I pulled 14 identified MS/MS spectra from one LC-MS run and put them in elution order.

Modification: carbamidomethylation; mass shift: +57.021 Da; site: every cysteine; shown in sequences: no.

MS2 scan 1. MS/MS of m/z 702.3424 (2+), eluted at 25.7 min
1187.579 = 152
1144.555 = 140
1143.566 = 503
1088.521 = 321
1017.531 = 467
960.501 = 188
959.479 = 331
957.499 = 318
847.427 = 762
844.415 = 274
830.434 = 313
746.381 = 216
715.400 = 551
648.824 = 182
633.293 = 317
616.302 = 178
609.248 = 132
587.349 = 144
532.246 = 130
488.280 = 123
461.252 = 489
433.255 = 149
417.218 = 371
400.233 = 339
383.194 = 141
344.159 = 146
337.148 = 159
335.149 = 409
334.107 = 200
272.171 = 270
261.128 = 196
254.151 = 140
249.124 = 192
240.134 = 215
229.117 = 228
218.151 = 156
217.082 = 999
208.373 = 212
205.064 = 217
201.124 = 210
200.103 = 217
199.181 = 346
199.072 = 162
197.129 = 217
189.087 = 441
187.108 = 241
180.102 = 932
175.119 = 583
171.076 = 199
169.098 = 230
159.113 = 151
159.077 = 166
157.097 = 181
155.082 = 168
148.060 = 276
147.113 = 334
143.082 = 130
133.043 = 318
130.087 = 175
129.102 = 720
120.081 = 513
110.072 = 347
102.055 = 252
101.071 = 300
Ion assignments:
  175.119 y1
  272.171 y2
  400.233 y3
  616.302 y5
  844.415 y7
  957.499 y8
  1143.566 y10
  261.128 b2
  197.129 b2-CH4SO
  254.151 b3-CH4SO
  383.194 b4-CH4SO
  101.071 imm(Q)
  102.055 imm(E)
Ranked matches: {"IM[+15.9949]GELEVTDQPR": "highly likely"}
Precursor mass error: -4.3 ppm | Taxon: Felis catus | Residues the ladder does not order: I1-M2, G3-E4, E6-V7, T8-D9

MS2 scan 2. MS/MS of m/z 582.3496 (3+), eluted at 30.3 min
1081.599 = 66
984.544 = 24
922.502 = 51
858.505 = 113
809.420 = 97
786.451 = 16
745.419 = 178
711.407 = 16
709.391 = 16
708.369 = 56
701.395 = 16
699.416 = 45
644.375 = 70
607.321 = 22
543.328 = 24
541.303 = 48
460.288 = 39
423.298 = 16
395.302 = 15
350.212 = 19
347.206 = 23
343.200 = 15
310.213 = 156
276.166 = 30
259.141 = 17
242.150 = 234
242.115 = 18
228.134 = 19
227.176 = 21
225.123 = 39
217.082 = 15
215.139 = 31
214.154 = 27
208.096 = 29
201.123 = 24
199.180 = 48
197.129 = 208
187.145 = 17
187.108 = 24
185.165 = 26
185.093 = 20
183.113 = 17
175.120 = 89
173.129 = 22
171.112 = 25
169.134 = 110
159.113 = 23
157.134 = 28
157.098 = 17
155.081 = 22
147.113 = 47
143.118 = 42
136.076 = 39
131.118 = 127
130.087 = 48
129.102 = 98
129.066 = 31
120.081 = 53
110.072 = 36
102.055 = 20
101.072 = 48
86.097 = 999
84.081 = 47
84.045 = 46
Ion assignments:
  147.113 y1
  699.416 y7
  350.212 y7++
  786.451 y8
  984.544 y10
  1081.599 y11
  541.303 y11++
  242.150 b2
  129.102 y1-H2O
  130.087 y1-NH3
  225.123 b2-NH3
  214.154 a2
  155.081 PG internal
  157.098 GV internal
  169.134 PV-CO internal
  185.093 SP internal
  197.129 PV internal
  199.180 LL-CO internal
  227.176 LL internal
  242.115 SPG internal
  310.213 PVL internal
  423.298 PVLL internal
  84.045 imm(Q-NH3)
  84.081 imm(K-NH3)
  86.097 imm(L/I)
  101.072 imm(Q)
Ranked matches: {"LQPVLLPPTSPGVGNKK": "highly likely"}
Precursor mass error: +1.3 ppm | Taxon: Felis catus | Residues the ladder does not order: L1-Q2, P3-L6, P8-T9, P11-K16
Apparently also in the isolation window: GAILTTM[+15.9949]LATR, 2+, precursor 582.33. Ions: b2 129.066, y1 175.120, y2 276.166, y3 347.206, y4 460.288, y5 607.321, y6 708.369, y7 809.420, y8 922.502

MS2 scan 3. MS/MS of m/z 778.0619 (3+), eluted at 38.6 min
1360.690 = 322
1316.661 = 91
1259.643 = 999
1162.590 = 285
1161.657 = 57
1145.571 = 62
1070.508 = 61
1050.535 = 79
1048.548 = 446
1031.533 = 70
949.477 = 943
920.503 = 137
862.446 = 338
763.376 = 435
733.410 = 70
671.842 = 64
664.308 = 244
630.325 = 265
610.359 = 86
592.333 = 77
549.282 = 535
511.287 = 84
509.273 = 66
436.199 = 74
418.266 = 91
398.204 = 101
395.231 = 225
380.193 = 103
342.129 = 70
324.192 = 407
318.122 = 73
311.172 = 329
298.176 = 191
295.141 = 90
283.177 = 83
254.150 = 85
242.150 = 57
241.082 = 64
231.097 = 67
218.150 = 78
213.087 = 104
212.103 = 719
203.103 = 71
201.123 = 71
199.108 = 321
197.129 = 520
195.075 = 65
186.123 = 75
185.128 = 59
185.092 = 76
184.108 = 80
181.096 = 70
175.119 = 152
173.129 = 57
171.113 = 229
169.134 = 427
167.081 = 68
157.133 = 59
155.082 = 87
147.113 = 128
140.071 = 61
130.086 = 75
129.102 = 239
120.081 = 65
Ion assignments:
  147.113 y1
  218.150 y2
  418.266 y4
  733.410 y7
  862.446 y8
  1050.535 y10
  231.097 b2
  1070.508 b10
  129.102 y1-H2O
  130.086 y1-NH3
  201.123 y2-NH3
  213.087 b2-H2O
  342.129 b3-H2O
  203.103 a2
Ranked matches: {"ETEEAPVKDAVLSTETDVSLAK": "highly likely"}
Precursor mass error: -2.3 ppm | Taxon: Felis catus | Residues the ladder does not order: E1-T2, E3-A10, V11-L12, S13-T14, T16-V18, S19-L20
Apparently also in the isolation window: VPTPNVSVVDLTCR, 2+, precursor 778.91. Ions: y1 175.119, b2 197.129, b3 298.176, b4 395.231, y3 436.199, b5 509.273, y4 549.282, y5 664.308, y6 763.376, y8 949.477, y9 1048.548, y10 1162.590, y11 1259.643, y12 1360.690

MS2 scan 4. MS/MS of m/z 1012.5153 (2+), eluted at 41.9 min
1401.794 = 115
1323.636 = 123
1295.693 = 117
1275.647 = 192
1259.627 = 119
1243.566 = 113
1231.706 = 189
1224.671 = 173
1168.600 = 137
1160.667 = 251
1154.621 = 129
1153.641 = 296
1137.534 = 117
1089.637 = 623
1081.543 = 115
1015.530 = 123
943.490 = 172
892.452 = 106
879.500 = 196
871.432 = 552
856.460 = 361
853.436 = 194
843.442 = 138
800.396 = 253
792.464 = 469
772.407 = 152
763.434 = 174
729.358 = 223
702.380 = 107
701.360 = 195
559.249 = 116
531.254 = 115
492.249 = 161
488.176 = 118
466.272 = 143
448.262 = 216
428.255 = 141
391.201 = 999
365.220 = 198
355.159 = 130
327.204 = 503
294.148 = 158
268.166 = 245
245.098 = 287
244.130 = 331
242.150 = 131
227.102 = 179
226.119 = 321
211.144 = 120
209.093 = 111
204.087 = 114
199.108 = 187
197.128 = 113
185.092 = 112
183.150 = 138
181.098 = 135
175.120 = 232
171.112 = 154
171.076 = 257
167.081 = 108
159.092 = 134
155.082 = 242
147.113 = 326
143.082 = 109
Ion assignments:
  147.113 y1
  294.148 y2
  391.201 y3
  492.249 y4
  702.380 y6
  856.460 y8
  943.490 y9
  1224.671 y12
  1295.693 y13
  244.130 b2
  559.249 b4
  729.358 b6
  800.396 b7
  871.432 b8
  1168.600 b11
  327.204 y3-CH4SO
  792.464 y8-CH4SO
  879.500 y9-CH4SO
  1089.637 y11-CH4SO
  1160.667 y12-CH4SO
  1231.706 y13-CH4SO
  226.119 b2-H2O
  227.102 b2-NH3
  355.159 b3-H2O
  701.360 b14-H2O++
  531.254 a4
  843.442 a8
  143.082 AA internal
  155.082 PG internal
  167.081 SP-H2O internal
  171.112 GL internal
  181.098 TP-H2O internal
  183.150 PI-CO internal
  185.092 SP internal
  199.108 TP internal
  211.144 PI internal
  242.150 GLA internal
  245.098 PM[+15.9949] internal
  268.166 GPL internal
  365.220 PGPL internal
  488.176 DEWG internal
  159.092 imm(W)
Ranked matches: {"KDEWGLAAPISPGPLTPM[+15.9949]K": "almost certain"}
Precursor mass error: -14.2 ppm | Taxon: Felis catus | Residues the ladder does not order: K1-D2, E3-W4, G5-L6, P9-I10, P12-G13, P14-L15

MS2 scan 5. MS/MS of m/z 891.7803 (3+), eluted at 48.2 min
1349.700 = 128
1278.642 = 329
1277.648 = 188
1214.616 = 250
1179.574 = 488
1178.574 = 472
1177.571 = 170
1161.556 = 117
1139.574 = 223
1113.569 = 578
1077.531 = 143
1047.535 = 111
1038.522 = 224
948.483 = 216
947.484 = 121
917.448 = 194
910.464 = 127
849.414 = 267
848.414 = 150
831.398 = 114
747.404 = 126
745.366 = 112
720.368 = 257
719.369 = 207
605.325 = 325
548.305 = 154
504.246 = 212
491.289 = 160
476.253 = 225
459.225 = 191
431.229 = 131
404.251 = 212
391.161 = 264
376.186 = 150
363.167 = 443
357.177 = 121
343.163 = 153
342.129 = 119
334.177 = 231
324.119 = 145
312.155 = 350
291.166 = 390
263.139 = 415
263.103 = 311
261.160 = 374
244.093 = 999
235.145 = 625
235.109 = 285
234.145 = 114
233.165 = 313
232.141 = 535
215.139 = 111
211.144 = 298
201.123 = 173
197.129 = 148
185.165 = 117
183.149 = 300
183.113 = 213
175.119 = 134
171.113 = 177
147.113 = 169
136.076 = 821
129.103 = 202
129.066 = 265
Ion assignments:
  175.119 y1
  232.141 y2
  747.404 y7
  910.464 y8
  1038.522 y10
  1139.574 y11
  1349.700 y13
  1047.535 y20++
  263.139 b2
  334.177 b3
  1178.574 b11-H2O
  235.145 a2
  136.076 imm(Y)
  1179.574 b11-H2O M+1
Ranked matches: {"YVAVM[+15.9949]PPHIGDQPLTGAYSVTLDGR": "highly likely"}
Precursor mass error: -2.9 ppm | Taxon: Felis catus | Residues the ladder does not order: Y1-V2, V4-M5, P6-Q12, P13-L14, G16-A17, S19-D23
Apparently also in the isolation window: GADFLVTEVENGGSLGSK, 2+, precursor 890.44. Ions: b2 129.066, y1 147.113, y2 234.145, b3 244.093, y3 291.166, b4 391.161, y4 404.251, b5 504.246, y6 548.305, y7 605.325, y8 719.369, y9 848.414, y10 947.484, y12 1177.571

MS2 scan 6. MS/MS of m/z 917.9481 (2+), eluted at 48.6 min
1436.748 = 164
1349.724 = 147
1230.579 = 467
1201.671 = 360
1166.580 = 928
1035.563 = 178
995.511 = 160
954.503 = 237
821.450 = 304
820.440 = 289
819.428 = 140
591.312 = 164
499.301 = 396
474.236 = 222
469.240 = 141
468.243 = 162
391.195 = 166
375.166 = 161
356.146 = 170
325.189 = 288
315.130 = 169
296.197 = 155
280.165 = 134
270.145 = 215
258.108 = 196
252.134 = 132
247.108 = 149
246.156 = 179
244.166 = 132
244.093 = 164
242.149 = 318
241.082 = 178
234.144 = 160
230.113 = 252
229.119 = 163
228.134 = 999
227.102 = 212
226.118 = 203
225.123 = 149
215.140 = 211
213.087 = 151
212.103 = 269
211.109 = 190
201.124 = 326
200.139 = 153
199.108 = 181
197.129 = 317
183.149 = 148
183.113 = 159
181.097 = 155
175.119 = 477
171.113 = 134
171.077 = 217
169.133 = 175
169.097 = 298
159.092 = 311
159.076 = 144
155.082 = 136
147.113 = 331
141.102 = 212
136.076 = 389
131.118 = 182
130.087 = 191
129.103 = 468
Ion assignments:
  175.119 y1
  246.156 y2
  499.301 y5
  1230.579 y12
  228.134 b2
  391.195 b3
  954.503 y10-CH4SO
  1166.580 y12-CH4SO
  211.109 b2-NH3
  474.236 b4-H2O
  200.139 a2
  226.118 GPA internal
  325.189 VGPA internal
  136.076 imm(Y)
Ranked matches: {"VQYTLPDGSM[+15.9949]LDVGPAR": "highly likely"}
Precursor mass error: -6.2 ppm | Taxon: Felis catus | Residues the ladder does not order: V1-Q2, T4-L5, P6-D12, V13-P15

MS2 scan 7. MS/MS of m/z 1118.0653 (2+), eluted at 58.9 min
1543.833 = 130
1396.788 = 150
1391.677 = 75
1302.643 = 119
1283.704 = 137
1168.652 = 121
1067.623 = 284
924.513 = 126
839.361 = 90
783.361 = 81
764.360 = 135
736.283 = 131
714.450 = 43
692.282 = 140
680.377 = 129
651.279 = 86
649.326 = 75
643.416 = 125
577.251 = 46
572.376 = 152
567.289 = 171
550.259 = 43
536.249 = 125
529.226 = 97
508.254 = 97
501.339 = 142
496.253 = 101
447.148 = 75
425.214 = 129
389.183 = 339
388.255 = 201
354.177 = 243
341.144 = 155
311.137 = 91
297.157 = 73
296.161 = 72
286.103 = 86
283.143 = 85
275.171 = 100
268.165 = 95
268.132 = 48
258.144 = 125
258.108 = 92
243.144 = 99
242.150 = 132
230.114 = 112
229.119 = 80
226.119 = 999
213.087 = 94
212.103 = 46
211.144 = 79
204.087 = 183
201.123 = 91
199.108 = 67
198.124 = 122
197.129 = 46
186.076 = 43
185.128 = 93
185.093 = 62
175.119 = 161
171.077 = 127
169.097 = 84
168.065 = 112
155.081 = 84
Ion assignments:
  275.171 y2
  388.255 y3
  501.339 y4
  572.376 y5
  643.416 y6
  714.450 y7
  1067.623 y10
  1168.652 y11
  1283.704 y12
  1396.788 y13
  1543.833 y14
  529.226 b5
  692.282 b6
  839.361 b7
  258.144 y2-NH3
  171.077 b2-H2O
  286.103 b3-H2O
  341.144 DPQ internal
  354.177 PQQ internal
  389.183 PQY internal
  425.214 PQQA internal
  496.253 PQQAA internal
  536.249 PQYF internal
  567.289 PQQAAA internal
  764.360 PQYFLD internal
Ranked matches: {"STDPQYFLDTPQQAAAILQK": "almost certain"}
Precursor mass error: -2.6 ppm | Taxon: Felis catus | Residues the ladder does not order: S1-Q5, P11-Q13, Q19-K20

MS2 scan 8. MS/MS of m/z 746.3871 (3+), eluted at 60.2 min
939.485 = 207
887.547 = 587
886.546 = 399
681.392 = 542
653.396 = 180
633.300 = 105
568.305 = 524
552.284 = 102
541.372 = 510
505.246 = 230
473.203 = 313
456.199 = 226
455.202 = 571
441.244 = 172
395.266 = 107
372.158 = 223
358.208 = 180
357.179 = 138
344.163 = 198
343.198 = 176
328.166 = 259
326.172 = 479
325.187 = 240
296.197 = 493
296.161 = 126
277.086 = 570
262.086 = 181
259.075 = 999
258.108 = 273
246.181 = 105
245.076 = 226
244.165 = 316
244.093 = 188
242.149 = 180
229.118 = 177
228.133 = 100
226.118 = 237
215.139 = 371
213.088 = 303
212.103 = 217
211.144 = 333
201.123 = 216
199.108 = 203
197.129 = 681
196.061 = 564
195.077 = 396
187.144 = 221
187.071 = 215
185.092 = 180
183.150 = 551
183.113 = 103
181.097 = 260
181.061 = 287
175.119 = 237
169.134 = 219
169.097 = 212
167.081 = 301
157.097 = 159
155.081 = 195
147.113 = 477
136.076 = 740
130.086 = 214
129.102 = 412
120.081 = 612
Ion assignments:
  147.113 y1
  244.165 y2
  358.208 y3
  505.246 y4
  633.300 y5
  211.144 b2
  568.305 b6
  681.392 b7
  129.102 y1-H2O
  130.086 y1-NH3
  441.244 y4-CH4SO
  939.485 y9-CH4SO
  183.150 a2
  653.396 a7
Ranked matches: {"IPGSVNIPLDEVGEALQM[+15.9949]NPK": "highly likely"}
Precursor mass error: -0.7 ppm | Taxon: Felis catus | Residues the ladder does not order: I1-P2, G3-N6, P8-L16

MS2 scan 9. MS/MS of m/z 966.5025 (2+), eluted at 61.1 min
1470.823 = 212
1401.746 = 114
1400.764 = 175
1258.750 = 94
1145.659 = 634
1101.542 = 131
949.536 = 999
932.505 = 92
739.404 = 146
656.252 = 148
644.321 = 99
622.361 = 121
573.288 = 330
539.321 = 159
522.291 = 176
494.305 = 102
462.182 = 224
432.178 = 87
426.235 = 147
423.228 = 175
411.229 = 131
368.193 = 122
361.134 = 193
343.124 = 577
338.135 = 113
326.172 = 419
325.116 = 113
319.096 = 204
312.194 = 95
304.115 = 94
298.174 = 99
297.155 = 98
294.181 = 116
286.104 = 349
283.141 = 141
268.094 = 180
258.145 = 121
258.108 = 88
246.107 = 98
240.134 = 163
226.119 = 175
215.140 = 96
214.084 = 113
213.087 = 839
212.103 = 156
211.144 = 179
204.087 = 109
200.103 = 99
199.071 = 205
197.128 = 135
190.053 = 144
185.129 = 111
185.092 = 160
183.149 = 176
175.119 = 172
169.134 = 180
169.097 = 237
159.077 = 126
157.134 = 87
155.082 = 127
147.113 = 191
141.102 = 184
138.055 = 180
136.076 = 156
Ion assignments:
  147.113 y1
  411.229 y3
  739.404 y6
  949.536 y8
  1145.659 y10
  1258.750 y11
  1470.823 y13
  304.115 b3
  361.134 b4
  462.182 b5
  932.505 y8-NH3
  199.071 b2-H2O
  286.104 b3-H2O
  343.124 b4-H2O
  656.252 b7-H2O
  246.107 SGT internal
  294.181 PVP internal
  312.194 PLT internal
  326.172 PDL internal
  423.228 PDLP internal
  426.235 PLTN internal
  522.291 PDLPV internal
  539.321 PLTNL internal
  622.361 PVPLTN internal
  136.076 imm(Y)
Ranked matches: {"[+42.0106]-SSSGTPDLPVPLTNLTYK": "almost certain"}
Precursor mass error: +0.9 ppm | Taxon: Felis catus | Residues the ladder does not order: S1-S3, P6-D7, P9-V10, P11-L12, T13-L15, T16-Y17

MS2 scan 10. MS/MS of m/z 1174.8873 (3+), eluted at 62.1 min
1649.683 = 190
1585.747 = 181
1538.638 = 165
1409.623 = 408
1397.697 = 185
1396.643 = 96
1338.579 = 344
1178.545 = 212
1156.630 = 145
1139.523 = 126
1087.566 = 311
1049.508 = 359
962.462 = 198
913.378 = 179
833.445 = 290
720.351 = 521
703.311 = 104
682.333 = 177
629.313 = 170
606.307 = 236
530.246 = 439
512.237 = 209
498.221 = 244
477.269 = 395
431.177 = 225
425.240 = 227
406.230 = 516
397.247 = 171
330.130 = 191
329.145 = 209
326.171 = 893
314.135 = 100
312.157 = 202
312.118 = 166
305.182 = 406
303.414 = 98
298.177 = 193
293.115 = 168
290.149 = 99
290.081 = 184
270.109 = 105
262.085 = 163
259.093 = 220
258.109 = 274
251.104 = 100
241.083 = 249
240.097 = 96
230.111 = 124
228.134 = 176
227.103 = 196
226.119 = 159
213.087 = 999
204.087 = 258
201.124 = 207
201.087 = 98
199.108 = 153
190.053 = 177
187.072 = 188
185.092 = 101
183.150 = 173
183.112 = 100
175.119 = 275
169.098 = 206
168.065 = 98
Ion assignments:
  305.182 y3
  406.230 y4
  477.269 y5
  606.307 y6
  720.351 y7
  833.445 y8
  962.462 y9
  1049.508 y10
  1178.545 y11
  1338.579 y12
  1409.623 y13
  201.124 b2
  530.246 b5
  629.313 b6
  1649.683 y15-NH3
  183.112 b2-H2O
  312.157 b3-H2O
  512.237 b5-H2O
  682.333 b7-H2O
  230.111 ATG internal
  240.097 AEG-H2O internal
  258.109 AEG internal
  312.118 EEA-H2O internal
  314.135 TPD internal
  326.171 PDL internal
  329.145 QEA internal
  330.130 EEA internal
  425.240 PDLV internal
  431.177 TEEA internal
Ranked matches: {"VTEEAVANM[+15.9949]AEGLTPDLVQEACESELNEATGTK": "highly likely"}
Precursor mass error: +10.6 ppm | Taxon: Felis catus | Residues the ladder does not order: V1-T2, E3-A5, A7-E20, G31-K33

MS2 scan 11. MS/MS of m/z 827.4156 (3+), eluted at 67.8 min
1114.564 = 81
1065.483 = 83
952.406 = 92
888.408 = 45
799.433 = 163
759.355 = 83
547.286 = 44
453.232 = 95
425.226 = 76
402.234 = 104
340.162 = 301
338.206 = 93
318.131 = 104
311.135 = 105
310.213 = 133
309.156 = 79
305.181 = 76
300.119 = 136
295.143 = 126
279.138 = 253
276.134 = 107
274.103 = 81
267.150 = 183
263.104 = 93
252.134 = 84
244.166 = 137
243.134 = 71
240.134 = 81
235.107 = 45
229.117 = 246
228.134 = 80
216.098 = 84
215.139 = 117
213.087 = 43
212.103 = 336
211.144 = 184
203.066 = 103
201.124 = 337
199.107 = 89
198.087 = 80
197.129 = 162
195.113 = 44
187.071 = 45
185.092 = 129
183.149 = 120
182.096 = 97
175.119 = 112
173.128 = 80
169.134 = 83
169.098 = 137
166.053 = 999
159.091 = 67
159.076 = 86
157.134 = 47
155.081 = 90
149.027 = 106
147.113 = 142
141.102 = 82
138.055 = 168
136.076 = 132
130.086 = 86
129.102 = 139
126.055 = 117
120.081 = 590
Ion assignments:
  147.113 y1
  305.181 y3
  547.286 y6
  952.406 y9
  1065.483 y10
  338.206 b3
  453.232 b4
  129.102 y1-H2O
  130.086 y1-NH3
  201.124 y2-NH3
  888.408 y9-CH4SO
  1114.564 y11-CH4SO
  197.129 a2
  310.213 a3
Ranked matches: {"[-17.0265]-QLIDSNPNQPLVILEM[+15.9949]ENGASAK": "highly likely"}
Precursor mass error: -0.6 ppm | Taxon: Felis catus | Residues the ladder does not order: Q1-I3, S5-I13, E15-E17, N18-A20, S21-A22

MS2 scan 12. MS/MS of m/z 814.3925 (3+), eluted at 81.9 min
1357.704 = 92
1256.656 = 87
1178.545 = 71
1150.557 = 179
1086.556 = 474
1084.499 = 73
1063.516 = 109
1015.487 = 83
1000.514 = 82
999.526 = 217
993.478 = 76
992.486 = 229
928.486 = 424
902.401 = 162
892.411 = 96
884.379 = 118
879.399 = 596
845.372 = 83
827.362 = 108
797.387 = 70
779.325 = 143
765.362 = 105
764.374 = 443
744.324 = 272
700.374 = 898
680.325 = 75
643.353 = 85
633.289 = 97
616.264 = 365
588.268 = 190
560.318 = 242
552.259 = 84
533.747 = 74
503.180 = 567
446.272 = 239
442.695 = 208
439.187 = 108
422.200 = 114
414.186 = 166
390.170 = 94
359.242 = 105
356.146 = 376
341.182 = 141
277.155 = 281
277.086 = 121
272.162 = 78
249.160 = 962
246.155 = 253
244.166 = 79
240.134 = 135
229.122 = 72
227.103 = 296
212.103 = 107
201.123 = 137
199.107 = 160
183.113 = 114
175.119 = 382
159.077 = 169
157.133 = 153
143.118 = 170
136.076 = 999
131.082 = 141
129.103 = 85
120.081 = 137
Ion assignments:
  175.119 y1
  246.155 y2
  359.242 y3
  446.272 y4
  560.318 y5
  764.374 y7
  879.399 y8
  992.486 y9
  1063.516 y10
  1150.557 y11
  277.155 b2
  779.325 b6
  892.411 b7
  1178.545 b10
  643.353 y6-CH4SO
  700.374 y7-CH4SO
  928.486 y9-CH4SO
  999.526 y10-CH4SO
  1086.556 y11-CH4SO
  1256.656 y13-CH4SO
  1357.704 y14-CH4SO
  249.160 a2
  272.162 TGI internal
  356.146 PEE internal
  390.170 EM[+15.9949]I internal
  503.180 PEEM[+15.9949] internal
  616.264 PEEM[+15.9949]I internal
  744.324 PEEM[+15.9949]IQ internal
  136.076 imm(Y)
Ranked matches: {"IYPEEM[+15.9949]IQTGISAIDGM[+15.9949]NSIAR": "almost certain"}
Precursor mass error: -2.4 ppm | Taxon: Felis catus | Residues the ladder does not order: I1-Y2, P3-M6, Q8-G10, G16-M17

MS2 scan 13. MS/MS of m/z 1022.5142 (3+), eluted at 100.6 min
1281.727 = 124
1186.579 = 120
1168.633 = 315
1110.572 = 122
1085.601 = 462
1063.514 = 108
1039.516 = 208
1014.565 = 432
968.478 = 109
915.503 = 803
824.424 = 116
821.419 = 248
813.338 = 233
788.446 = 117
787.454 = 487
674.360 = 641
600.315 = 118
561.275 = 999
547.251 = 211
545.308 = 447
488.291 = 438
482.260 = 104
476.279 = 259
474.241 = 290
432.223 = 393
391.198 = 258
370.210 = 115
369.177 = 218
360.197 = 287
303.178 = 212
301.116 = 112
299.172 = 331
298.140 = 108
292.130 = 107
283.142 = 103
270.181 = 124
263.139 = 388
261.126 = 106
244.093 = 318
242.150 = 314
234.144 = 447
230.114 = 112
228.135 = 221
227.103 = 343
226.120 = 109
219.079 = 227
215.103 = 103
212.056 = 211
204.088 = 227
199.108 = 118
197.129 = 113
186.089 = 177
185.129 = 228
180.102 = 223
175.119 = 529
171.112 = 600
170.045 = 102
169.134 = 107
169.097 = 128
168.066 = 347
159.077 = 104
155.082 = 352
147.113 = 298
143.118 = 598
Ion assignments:
  175.119 y1
  360.197 y3
  474.241 y4
  561.275 y5
  674.360 y6
  915.503 y8
  1014.565 y9
  1085.601 y10
  263.139 b2
  391.198 b4
  1281.727 y12-CH4SO
  228.135 VAG internal
  242.150 AGI internal
  299.172 GIQ internal
  301.116 NDA internal
  370.210 AGIQ internal
Ranked matches: {"YVAGIQAQGGTNINDAM[+15.9949]LM[+15.9949]AVQLLSNANR": "highly likely"}
Precursor mass error: +4.5 ppm | Taxon: Felis catus | Residues the ladder does not order: Y1-V2, A3-G4, I5-M19, Q22-L23, A27-N28

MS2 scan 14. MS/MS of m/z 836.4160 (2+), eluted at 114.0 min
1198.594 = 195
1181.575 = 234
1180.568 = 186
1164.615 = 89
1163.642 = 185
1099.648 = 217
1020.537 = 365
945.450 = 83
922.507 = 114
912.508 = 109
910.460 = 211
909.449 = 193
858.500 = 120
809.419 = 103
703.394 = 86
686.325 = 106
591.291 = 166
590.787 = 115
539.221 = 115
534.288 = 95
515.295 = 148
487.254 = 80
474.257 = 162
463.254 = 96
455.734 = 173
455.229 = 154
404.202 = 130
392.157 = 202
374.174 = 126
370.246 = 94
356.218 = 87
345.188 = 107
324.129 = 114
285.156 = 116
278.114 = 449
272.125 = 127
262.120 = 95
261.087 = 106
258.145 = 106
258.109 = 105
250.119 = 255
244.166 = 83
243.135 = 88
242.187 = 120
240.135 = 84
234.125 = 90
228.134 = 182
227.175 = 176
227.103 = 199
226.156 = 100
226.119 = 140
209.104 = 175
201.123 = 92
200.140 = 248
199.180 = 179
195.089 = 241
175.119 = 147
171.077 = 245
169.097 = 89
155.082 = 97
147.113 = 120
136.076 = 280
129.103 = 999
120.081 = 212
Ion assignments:
  147.113 y1
  463.254 y4
  534.288 y5
  1020.537 y9
  278.114 b2
  392.157 b3
  539.221 b4
  129.103 y1-H2O
  258.145 y2-NH3
  261.087 b2-NH3
  250.119 a2
  374.174 PEF internal
  487.254 FLPE internal
  120.081 imm(F)
  136.076 imm(Y)
Ranked matches: {"NYNFLPEFLASTQK": "almost certain"}
Precursor mass error: -7.8 ppm | Taxon: Felis catus | Residues the ladder does not order: N1-Y2, P6-L9, S11-Q13

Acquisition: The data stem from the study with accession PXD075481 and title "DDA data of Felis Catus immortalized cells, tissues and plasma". The biological material was derived from Felis catus. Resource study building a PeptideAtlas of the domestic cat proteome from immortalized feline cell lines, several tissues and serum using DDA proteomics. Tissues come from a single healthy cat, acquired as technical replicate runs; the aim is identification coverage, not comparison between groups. Sample conditions: material: brain tissue; health: healthy. Protease used: trypsin. Data were collected with HCD fragmentation on Q Exactive HF.